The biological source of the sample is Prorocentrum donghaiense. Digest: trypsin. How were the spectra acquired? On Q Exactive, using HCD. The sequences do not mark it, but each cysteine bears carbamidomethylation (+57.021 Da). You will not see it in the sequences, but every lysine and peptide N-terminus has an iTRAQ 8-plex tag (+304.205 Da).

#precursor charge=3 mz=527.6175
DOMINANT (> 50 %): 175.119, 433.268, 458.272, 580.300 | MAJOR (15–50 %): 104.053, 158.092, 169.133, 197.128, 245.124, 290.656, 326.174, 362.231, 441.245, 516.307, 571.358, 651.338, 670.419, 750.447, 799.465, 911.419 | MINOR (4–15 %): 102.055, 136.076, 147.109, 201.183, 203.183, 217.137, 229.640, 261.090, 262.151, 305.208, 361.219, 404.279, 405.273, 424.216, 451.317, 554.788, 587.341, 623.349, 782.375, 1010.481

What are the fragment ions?
175.12: y1, 262.15: y2, 361.22: y3, 458.27: y4, 229.64: y4^2, 571.36: y5, 670.42: y6, 799.47: y7, 362.23: b1, 433.27: b2, 580.30: b3, 651.34: b4, 782.38: b5, 911.42: b6, 1010.48: b7, 158.09: y1-NH3, 245.12: y2-NH3, 441.25: y4-NH3, 516.31: b3-CH4SO, 587.34: b4-CH4SO, 405.27: a2, 169.13: internal-PV-CO, 197.13: internal-PV, 261.09: internal-ME, 102.06: E immonium, 104.05: M immonium, 305.21: intact tag

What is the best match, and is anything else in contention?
{"GAM[Oxidation]AMEVIPVSR": "firm, 99%"}

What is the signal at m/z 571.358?
You are looking at y5 at m/z 571.358, which corresponds to the last 5 residues (IPVSR), charge 1+.

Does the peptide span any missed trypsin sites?
It has none.

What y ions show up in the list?
y1, y2, y3, y4, y5, y6 and y7.

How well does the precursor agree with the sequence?
m/z calculated: 527.6196. Resulting error: -3.9 ppm.